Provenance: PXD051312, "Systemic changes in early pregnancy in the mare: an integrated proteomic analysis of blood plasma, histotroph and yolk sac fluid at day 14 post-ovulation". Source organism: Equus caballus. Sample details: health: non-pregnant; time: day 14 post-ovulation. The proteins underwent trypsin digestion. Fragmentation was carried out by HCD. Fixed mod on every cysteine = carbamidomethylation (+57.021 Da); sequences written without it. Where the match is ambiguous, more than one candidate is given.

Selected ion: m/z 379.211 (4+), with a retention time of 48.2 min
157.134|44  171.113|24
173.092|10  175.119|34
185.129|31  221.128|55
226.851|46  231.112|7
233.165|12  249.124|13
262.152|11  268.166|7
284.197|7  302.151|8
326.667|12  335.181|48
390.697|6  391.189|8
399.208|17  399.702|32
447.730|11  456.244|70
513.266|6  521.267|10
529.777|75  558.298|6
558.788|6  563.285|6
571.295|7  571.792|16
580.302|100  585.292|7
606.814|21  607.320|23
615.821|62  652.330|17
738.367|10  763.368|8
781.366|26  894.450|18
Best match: GILATFLENRHSR [99%]
PTMs: none | Formula: C66H108N22O19 | Monoisotopic mass: 1512.8161 Da | Source protein: Serpin family A member 1 (SERPINA1, A0A5F5PRE7) | Order not fixed by the main ion series: G1-I2, N9-R10
Annotated peaks: 157.134: LA-CO internal, 171.113: b_2, 173.092: AT internal, 175.119: y_1, 185.129: LA internal, 221.128: TF-CO internal, 231.112: TF-H2O internal, 249.124: TF internal, 262.152: y_2, 284.197: b_3, 326.667: y_5-NH3²⁺, 335.181: y_5²⁺, 390.697: y_6-H2O²⁺, 391.189: y_6-NH3²⁺, 399.208: y_3, 399.702: y_6²⁺, 447.730: y_7-NH3²⁺, 456.244: y_7²⁺, 521.267: y_8-NH3²⁺, 529.777: y_8²⁺, 571.295: y_9-H2O²⁺, 571.792: y_9-NH3²⁺, 580.302: y_9²⁺, 606.814: y_10-H2O²⁺, 607.320: y_10-H2O²⁺+i, 615.821: y_10²⁺, 652.330: y_5-NH3, 781.366: y_6-NH3, 894.450: y_7-NH3